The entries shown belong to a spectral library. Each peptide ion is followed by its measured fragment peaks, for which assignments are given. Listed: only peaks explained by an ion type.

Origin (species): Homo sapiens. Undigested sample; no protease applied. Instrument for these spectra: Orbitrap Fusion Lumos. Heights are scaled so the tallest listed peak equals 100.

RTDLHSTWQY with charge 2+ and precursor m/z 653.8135
[136.076, 4%] [immonium Y]
[159.091, 10%] [immonium W]
[182.081, 4%] [y1]
[217.081, 6%] [internal TD]
[292.128, 15%] [y2-H2O]
[293.113, 11%] [y2-NH3]
[310.139, 11%] [y2]
[315.144, 11%] [internal WQ]
[355.682, 3%] [b6++]
[373.182, 11%] [b3]
[479.192, 4%] [y3-NH3]
[486.267, 7%] [b4]
[496.217, 4%] [y3]
[623.325, 25%] [b5]
[710.357, 11%] [b6]
[793.396, 33%] [b7-H2O]
[811.404, 42%] [b7]
[821.355, 3%] [y6]
[969.490, 34%] [a8]
[979.473, 19%] [b8-H2O]
[997.481, 55%] [b8]
[1097.546, 16%] [a9]
[1107.530, 15%] [b9-H2O]
[1125.538, 79%] [b9]
[1306.607, 100%] [precursor]
Match confidence: 99%